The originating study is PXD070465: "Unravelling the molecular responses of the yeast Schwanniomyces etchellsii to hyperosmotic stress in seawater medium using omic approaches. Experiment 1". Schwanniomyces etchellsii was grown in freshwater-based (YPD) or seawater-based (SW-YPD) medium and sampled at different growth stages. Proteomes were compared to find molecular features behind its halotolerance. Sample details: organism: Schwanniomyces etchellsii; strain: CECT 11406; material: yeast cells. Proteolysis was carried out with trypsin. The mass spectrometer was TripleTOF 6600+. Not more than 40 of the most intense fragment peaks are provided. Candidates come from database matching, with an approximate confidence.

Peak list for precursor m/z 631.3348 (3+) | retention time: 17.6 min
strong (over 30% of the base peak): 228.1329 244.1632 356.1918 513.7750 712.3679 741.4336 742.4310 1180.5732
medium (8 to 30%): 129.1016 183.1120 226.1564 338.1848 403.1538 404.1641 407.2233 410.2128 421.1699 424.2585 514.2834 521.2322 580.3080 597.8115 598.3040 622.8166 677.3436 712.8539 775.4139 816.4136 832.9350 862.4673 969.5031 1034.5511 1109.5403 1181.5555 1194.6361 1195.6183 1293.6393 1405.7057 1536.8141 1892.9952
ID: LNQIAGTPQTAYKFDPK (0.90)
Modifications: none | Calculated mass: 1890.9840 Da | Precursor error: -0.7 ppm | Explained intensity: 46% | Backbone bonds with an ion: 6 of 16 | Precursor neutral mass: 1890.983 Da | Order not fixed by the main ion series: L1-N2, A5-T7, P8-Q9, T10-D15, P16-K17
Peak identities:
129.1016	y1-H2O
226.1564	y2-H2O
228.1329	b2
244.1632	y2
338.1848	b3-H2O
356.1918	b3
580.3080	b6-NH3
597.8115	y10 2+
712.3679	y13 2+
816.4136	b15-NH3 2+
832.9350	y15 2+
969.5031	y8
1194.6361	y10
1405.7057	y13-H2O
1536.8141	y14